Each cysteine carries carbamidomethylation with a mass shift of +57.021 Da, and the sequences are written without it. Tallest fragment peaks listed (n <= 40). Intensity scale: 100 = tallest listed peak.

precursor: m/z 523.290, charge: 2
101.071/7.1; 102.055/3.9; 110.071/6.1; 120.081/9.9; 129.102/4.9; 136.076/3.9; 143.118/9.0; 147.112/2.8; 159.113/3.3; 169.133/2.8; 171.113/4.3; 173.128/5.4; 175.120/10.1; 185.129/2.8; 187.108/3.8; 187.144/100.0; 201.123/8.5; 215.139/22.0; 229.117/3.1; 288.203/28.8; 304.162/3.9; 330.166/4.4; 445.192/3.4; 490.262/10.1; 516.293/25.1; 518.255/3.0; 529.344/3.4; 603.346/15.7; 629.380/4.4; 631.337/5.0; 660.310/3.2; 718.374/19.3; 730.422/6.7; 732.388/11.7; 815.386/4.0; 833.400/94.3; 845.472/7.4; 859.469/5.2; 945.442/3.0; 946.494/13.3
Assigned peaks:
| m/z | ion |
|---|---|
| 175.120 | y1 |
| 516.293 | y4 |
| 629.380 | y5 |
| 730.422 | y6 |
| 859.469 | y7 |
| 946.494 | y8 |
| 187.108 | b2 |
| 159.113 | a2 |
| 102.055 | Imm-E |
| 120.081 | Imm-F |
Match: VSETLPPFR 99%
Modified residues: none
Backbone bonds with an ion: 6 of 8
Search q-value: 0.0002
Probable second peptide in the scan: TLDDLSDIR, charge 2, m/z 524.27; its peaks: b2 215.139, y2 288.203, b3 330.166, b4 445.192, y4 490.262, y5 603.346, y6 718.374, y7 833.400

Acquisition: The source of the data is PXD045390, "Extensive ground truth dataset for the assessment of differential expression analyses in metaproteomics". Digested with trypsin. Fragmentation by HCD; spectra measured on Orbitrap Exploris 480.